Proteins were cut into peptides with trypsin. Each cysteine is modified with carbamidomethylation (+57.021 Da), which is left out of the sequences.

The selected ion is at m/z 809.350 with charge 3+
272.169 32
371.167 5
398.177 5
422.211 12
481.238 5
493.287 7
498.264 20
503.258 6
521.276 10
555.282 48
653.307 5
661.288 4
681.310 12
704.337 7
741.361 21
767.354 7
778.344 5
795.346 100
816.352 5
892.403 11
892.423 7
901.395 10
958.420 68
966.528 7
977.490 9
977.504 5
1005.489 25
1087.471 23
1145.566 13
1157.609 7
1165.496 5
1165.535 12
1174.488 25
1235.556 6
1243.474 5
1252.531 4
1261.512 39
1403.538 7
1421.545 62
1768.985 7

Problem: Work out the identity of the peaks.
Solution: 795.35 -> b7; 958.42 -> y8; 1421.55 -> y12; 555.28 -> y5; 1261.51 -> y11; 272.17 -> y2; 1005.49 -> b9; 1174.49 -> y10; 1087.47 -> y9; 741.36 -> y6; 498.26 -> y4; 681.31 -> b6; 1165.54 -> b10; 422.21 -> b4; 892.40 -> b8; 521.28 -> b5; 901.40 -> y7; 977.49 -> a9; 493.29 -> a5; 767.35 -> a7; 1403.54 -> y12-H2O; 503.26 -> b9^2; 481.24 -> y4-NH3; 398.18 -> b7^2; 816.35 -> y14^2; 661.29 -> b12-H2O^2; 1252.53 -> b11

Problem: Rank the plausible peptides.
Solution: AVNHVCNPLCSSEGCWGPEPR
How sure: near certain

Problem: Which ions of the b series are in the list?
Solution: b4, b5, b6, b7, b8, b9, b10 and b11.